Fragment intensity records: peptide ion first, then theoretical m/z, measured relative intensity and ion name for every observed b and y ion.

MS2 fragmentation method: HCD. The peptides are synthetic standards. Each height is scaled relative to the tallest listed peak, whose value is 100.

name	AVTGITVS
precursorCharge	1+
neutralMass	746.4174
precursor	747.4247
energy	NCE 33
Product m/z, rel_int, Ion
171.113, 41.19, b2
205.118, 11.77, y2
272.160, 100.00, b3
329.182, 95.31, b4
442.266, 37.65, b5
543.314, 51.76, b6
//

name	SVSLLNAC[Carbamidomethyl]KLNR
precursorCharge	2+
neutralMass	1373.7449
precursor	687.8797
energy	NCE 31
Product m/z, rel_int, Ion
175.119, 18.99, y1
187.108, 25.00, b2
274.140, 31.01, b3
289.162, 5.00, y2
387.224, 12.00, b4
402.246, 10.00, y3
438.229, 10.00, y7^2
494.771, 21.00, y8^2
500.308, 3.00, b5
530.341, 5.00, y4
551.313, 16.00, y9^2
594.830, 64.99, y10^2
614.351, 5.00, b6
644.364, 15.00, y11^2
690.372, 20.00, y5
761.409, 39.99, y6
875.452, 100.00, y7
988.536, 70.02, y8
1101.620, 13.00, y9
1188.652, 52.98, y10
//

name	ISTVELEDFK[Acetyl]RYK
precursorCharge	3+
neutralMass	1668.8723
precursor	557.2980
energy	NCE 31
Product m/z, rel_int, Ion
147.113, 4.00, y1
201.123, 18.99, b2
310.176, 4.00, y2
392.229, 5.00, y5^2
449.743, 4.00, y6^2
466.277, 6.00, y3
514.264, 3.00, y7^2
530.282, 3.00, b5
570.806, 21.00, y8^2
635.327, 41.99, y9^2
636.383, 5.00, y4
684.862, 34.01, y10^2
735.385, 58.98, y11^2
778.901, 100.00, y12^2
783.451, 15.00, y5
898.478, 20.00, y6
1027.521, 24.00, y7
1140.605, 18.01, y8
1269.647, 17.00, y9
1368.716, 3.00, y10
//

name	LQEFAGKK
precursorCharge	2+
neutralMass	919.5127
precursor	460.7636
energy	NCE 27
Product m/z, rel_int, Ion
147.113, 13.00, y1
242.150, 43.99, b2
275.208, 3.00, y2
332.229, 5.00, y3
371.193, 8.00, b3
403.266, 7.00, y4
404.222, 17.00, y7^2
518.261, 1.00, b4
550.335, 20.00, y5
589.298, 1.00, b5
646.320, 1.00, b6
679.377, 100.00, y6
774.414, 2.00, b7
807.436, 22.00, y7
//

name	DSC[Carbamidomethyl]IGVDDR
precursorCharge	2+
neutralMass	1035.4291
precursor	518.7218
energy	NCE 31
Product m/z, rel_int, Ion
175.119, 16.00, y1
203.066, 4.00, b2
290.146, 27.00, y2
363.097, 17.00, b3
405.173, 9.00, y3
417.692, 3.00, y7^2
504.241, 6.00, y4
561.263, 100.00, y5
674.347, 36.01, y6
834.377, 12.00, y7
//

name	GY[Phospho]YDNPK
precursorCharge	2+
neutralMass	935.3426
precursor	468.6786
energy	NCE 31
Product m/z, rel_int, Ion
147.113, 9.00, y1
244.166, 62.99, y2
301.058, 62.99, b2
358.208, 20.00, y3
440.168, 2.00, y6^2
464.122, 5.00, b3
473.235, 38.99, y4
579.149, 8.00, b4
636.299, 100.00, y5
693.192, 2.00, b5
879.328, 3.00, y6
//

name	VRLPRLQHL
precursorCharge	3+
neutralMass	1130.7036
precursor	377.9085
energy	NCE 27
Product m/z, rel_int, Ion
132.102, 21.00, y1
256.177, 5.00, b2
269.161, 9.00, y2
311.711, 9.00, b5^2
368.253, 6.00, b6^2
369.261, 5.00, b3
382.232, 4.00, y6^2
432.282, 100.00, b7^2
438.774, 3.00, y7^2
500.812, 91.99, b8^2
735.499, 1.00, b6
763.457, 2.00, y6
863.557, 6.00, b7
//

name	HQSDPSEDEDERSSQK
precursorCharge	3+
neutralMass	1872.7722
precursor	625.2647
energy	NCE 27
Product m/z, rel_int, Ion
266.125, 33.33, b2
367.693, 22.22, y6^2
468.184, 33.33, b4
489.728, 22.22, y8^2
703.805, 100.00, y12^2
804.835, 66.65, y14^2
864.341, 22.22, b15^2
868.864, 33.33, y15^2
//

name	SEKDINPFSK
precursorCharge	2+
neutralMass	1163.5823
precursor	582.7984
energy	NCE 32
Product m/z, rel_int, Ion
147.113, 18.01, y1
217.082, 24.00, b2
234.145, 48.00, y2
381.213, 11.00, y3
460.204, 25.00, b4
474.761, 83.01, y8^2
478.266, 75.98, y4
573.288, 10.00, b5
592.309, 37.01, y5
687.331, 49.00, b6
705.393, 41.99, y6
820.420, 100.00, y7
948.515, 58.01, y8
//

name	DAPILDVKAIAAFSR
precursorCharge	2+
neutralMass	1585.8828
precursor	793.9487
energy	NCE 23
Product m/z, rel_int, Ion
175.119, 2.00, y1
262.151, 3.00, y2
284.124, 8.00, b3
397.208, 13.00, b4
409.219, 3.00, y3
480.257, 6.00, y4
510.292, 11.00, b5
539.306, 2.00, y10^2
551.294, 9.00, y5
595.848, 11.00, y11^2
625.319, 10.00, b6
664.378, 8.00, y6
700.917, 100.00, y13^2
724.388, 12.00, b7
735.415, 18.99, y7
736.435, 56.01, y14^2
852.483, 2.00, b8
863.510, 17.00, y8
923.520, 4.00, b9
962.578, 10.00, y9
1036.604, 4.00, b10
1077.605, 13.00, y10
1107.641, 2.00, b11
1190.689, 6.00, y11
1303.773, 2.00, y12
//

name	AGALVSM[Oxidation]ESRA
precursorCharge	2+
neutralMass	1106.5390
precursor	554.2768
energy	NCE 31
Product m/z, rel_int, Ion
129.066, 8.00, b2
200.103, 47.00, b3
246.156, 3.00, y2
313.187, 36.01, b4
333.188, 7.00, y3
348.653, 5.00, y6^2
398.187, 5.00, y7^2
412.255, 8.00, b5
454.729, 6.00, y8^2
462.231, 5.00, y4
609.266, 10.00, y5
696.298, 100.00, y6
795.367, 66.99, y7
908.451, 12.00, y8
979.488, 3.00, y9
1036.509, 2.00, y10
//

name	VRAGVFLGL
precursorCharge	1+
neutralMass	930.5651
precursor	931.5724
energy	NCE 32
Product m/z, rel_int, Ion
256.177, 100.00, b2
327.214, 77.78, b3
384.235, 36.11, b4
449.276, 27.78, y4
483.304, 52.78, b5
630.372, 63.87, b6
743.456, 61.13, b7
800.478, 50.00, b8
832.504, 47.22, y8
//

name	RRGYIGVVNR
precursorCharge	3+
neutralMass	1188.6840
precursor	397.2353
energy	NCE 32
Product m/z, rel_int, Ion
157.108, 6.00, b2^2
175.119, 35.01, y1
185.619, 7.00, b3^2
194.619, 2.00, y3^2
244.153, 1.00, y4^2
267.151, 8.00, b4^2
289.162, 15.00, y2
323.693, 3.00, b5^2
352.204, 23.00, b6^2
388.230, 72.02, y3
401.738, 50.98, b7^2
451.272, 22.00, b8^2
487.299, 18.99, y4
508.293, 22.00, b9^2
533.294, 2.00, b4
544.320, 100.00, y5
657.404, 9.00, y6
703.400, 4.00, b6
802.468, 5.00, b7
820.468, 4.00, y7
877.489, 6.00, y8
//